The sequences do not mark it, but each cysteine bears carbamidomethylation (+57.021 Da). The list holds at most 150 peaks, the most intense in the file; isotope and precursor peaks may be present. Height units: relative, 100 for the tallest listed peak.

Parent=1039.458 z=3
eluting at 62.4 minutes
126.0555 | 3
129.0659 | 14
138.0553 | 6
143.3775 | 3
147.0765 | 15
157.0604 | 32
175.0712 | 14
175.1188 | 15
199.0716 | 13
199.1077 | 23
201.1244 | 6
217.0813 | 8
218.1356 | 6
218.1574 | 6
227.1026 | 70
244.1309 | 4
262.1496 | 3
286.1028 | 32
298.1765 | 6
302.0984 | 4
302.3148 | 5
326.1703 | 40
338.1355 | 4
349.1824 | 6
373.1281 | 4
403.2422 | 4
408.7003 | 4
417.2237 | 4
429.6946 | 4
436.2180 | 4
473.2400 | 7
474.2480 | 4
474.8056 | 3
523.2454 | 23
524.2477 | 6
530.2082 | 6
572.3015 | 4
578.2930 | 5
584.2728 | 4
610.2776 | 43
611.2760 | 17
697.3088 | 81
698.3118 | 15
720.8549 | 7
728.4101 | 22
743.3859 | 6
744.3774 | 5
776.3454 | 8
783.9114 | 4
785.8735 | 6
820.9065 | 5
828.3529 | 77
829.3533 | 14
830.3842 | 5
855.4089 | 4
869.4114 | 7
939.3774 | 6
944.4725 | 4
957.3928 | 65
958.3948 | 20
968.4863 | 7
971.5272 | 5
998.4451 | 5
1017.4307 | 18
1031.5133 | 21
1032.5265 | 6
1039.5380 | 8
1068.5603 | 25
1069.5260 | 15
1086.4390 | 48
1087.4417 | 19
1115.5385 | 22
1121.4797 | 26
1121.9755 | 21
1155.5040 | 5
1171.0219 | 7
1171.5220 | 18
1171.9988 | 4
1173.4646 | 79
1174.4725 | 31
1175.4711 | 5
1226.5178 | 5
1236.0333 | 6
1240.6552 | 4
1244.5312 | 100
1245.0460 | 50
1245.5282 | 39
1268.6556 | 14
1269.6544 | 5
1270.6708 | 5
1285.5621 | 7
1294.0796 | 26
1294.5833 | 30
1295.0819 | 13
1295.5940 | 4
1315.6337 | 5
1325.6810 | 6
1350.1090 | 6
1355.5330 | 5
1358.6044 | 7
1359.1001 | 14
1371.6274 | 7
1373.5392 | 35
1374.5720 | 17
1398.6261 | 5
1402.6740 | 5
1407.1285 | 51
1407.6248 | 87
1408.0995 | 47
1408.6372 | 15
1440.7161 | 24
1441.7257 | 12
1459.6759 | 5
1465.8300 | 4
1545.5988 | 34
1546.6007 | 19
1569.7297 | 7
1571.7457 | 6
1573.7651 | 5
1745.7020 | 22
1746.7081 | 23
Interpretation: SSEPEVFVRPQDSIGDEASEEMSSSSSSR - 0.99
Modified residues: none
Monoisotopic mass: 3115.3524 Da
Protein's organism: Mus musculus
Precursor neutral mass: 3115.352 Da
Peak identities:
ion	m/z
a2	147.0765
b2-H2O	157.0604
b2	175.0712
y1	175.1188
int SE-H2O	199.0716
int EP-CO	199.1077
int SI	201.1244
int SE	217.0813
int EP	227.1026
y2	262.1496
b3-H2O	286.1028
int GDE	302.0984
int PEV	326.1703
y3	349.1824
int FVR	403.2422
y4	436.2180
int PEVF	473.2400
int PEVF 13C	474.2480
y5	523.2454
y5 13C	524.2477
b5	530.2082
y6	610.2776
y6 13C	611.2760
y7	697.3088
y7 13C	698.3118
int PEVFVR	728.4101
b7	776.3454
y8	828.3529
y8 13C	829.3533
y9-H2O	939.3774
y9	957.3928
y9 13C	958.3948
b9	1031.5133
y10	1086.4390
y10 13C	1087.4417
y21(2+)	1121.4797
y21(2+) 13C	1121.9755
y22(2+)	1171.0219
y22(2+) 13C	1171.5220
y11	1173.4646
y11 13C	1174.4725
y11 13C2	1175.4711
y23-NH3(2+)	1236.0333
y24-NH3(2+)	1285.5621
y24(2+)	1294.0796
y24(2+) 13C	1294.5833
y24(2+) 13C2	1295.0819
y24(2+) 13C3	1295.5940
y13-H2O	1355.5330
y25(2+)	1358.6044
y25(2+) 13C	1359.1001
y13	1373.5392
y26-NH3(2+)	1398.6261
y26(2+)	1407.1285
y26(2+) 13C	1407.6248
y15	1545.5988
y15 13C	1546.6007
y17	1745.7020
y17 13C	1746.7081

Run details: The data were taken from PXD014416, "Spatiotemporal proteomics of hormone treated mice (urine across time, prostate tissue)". The sample derives from Mus musculus. Experimental condition: material: prostate; treatment: untreated; time: 8 weeks. The proteins were cleaved with trypsin. Instrument and fragmentation method: Q Exactive, HCD.